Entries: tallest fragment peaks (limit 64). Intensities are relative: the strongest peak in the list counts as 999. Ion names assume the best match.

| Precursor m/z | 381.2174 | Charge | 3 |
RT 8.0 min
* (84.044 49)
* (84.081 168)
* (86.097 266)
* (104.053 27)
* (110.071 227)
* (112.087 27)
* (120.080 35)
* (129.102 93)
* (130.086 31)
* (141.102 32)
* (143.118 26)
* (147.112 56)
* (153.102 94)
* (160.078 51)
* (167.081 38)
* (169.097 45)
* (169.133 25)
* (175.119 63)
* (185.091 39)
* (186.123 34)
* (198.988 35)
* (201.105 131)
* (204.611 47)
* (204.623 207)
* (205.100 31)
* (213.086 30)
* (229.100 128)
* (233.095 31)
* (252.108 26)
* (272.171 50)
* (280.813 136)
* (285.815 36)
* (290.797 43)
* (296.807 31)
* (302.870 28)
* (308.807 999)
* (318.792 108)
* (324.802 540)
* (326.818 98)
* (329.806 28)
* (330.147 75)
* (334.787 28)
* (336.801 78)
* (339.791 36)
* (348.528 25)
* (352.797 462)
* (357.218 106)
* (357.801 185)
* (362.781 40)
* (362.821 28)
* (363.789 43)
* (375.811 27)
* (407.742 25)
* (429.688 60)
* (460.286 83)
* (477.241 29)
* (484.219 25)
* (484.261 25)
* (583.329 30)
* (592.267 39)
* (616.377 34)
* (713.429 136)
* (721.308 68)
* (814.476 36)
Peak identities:
147.112	y1
460.286	y3
616.377	y5
713.429	y6
357.218	y6++
814.476	y7
407.742	y7++
129.102	y1-H2O
130.086	y1-NH3
169.133	a2
84.044	immonium Q-NH3
84.081	immonium K-NH3
104.053	immonium M
Sequences that fit:
1) VPMTPGVK[Carbamidomethyl]QK - 0.40

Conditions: Sample from Mus musculus. Heart lysates in RIPA buffer immunoprecipitated with anti-DBT, anti-MCCA or IgG on protein G beads; tryptic peptides analysed label-free by nanoLC C18 on Q Exactive HF, positive ESI, data-dependent acquisition. Experimental condition: genotype: wild type; treatment: IgG control pull-down. Protease used: trypsin. Fragmentation method: HCD.